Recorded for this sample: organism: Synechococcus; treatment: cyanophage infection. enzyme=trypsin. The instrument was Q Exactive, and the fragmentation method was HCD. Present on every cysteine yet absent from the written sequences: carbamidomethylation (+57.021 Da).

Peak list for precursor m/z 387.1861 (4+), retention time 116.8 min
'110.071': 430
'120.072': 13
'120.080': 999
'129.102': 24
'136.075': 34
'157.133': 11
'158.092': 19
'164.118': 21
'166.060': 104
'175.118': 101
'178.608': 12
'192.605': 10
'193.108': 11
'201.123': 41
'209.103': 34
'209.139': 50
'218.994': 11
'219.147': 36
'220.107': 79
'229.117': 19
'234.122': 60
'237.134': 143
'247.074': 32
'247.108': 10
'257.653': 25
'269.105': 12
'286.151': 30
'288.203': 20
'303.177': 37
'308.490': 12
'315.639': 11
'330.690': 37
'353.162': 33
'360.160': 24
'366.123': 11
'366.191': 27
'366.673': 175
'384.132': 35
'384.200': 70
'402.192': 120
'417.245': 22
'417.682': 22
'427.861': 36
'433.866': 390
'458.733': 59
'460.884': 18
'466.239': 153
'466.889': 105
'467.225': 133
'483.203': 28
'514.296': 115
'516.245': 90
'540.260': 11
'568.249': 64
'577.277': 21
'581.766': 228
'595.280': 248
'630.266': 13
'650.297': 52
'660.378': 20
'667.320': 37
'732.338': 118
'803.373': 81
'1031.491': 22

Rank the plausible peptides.
FVHMDIAHEYQR
How sure: high, 99%
Competing matches: none close

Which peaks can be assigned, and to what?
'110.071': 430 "imm. H"
'120.072': 13 "?"
'120.080': 999 "imm. F"
'129.102': 24 "?"
'136.075': 34 "imm. Y"
'157.133': 11 "?"
'158.092': 19 "y1-NH3"
'164.118': 21 "?"
'166.060': 104 "?"
'175.118': 101 "y1"
'178.608': 12 "?"
'192.605': 10 "b3++"
'193.108': 11 "?"
'201.123': 41 "internal DI-CO"
'209.103': 34 "internal AH"
'209.139': 50 "internal VH-CO"
'218.994': 11 "?"
'219.147': 36 "a2"
'220.107': 79 "?"
'229.117': 19 "internal DI"
'234.122': 60 "?"
'237.134': 143 "internal VH"
'247.074': 32 "internal MD"
'247.108': 10 "?"
'257.653': 25 "?"
'269.105': 12 "internal HM"
'286.151': 30 "y2-NH3"
'288.203': 20 "?"
'303.177': 37 "y2"
'308.490': 12 "?"
'315.639': 11 "b5++"
'330.690': 37 "?"
'353.162': 33 "?"
'360.160': 24 "?"
'366.123': 11 "?"
'366.191': 27 "b3-H2O"
'366.673': 175 "y5++"
'384.132': 35 "internal HMD"
'384.200': 70 "b3"
'402.192': 120 "y6++"
'417.245': 22 "?"
'417.682': 22 "?"
'427.861': 36 "?"
'433.866': 390 "y10+++"
'458.733': 59 "y7++"
'460.884': 18 "?"
'466.239': 153 "y3"
'466.889': 105 "y11+++"
'467.225': 133 "b8-H2O++"
'483.203': 28 "internal VHMD"
'514.296': 115 "?"
'516.245': 90 "y8++"
'540.260': 11 "?"
'568.249': 64 "?"
'577.277': 21 "?"
'581.766': 228 "y9++"
'595.280': 248 "y4"
'630.266': 13 "b5"
'650.297': 52 "y10++"
'660.378': 20 "?"
'667.320': 37 "?"
'732.338': 118 "y5"
'803.373': 81 "y6"
'1031.491': 22 "y8"

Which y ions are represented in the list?
y1, y2, y3, y4, y5, y6, y7, y8, y9, y10 and y11.

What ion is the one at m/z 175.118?
m/z 175.118 = y1; the last residue (R), charge 1+.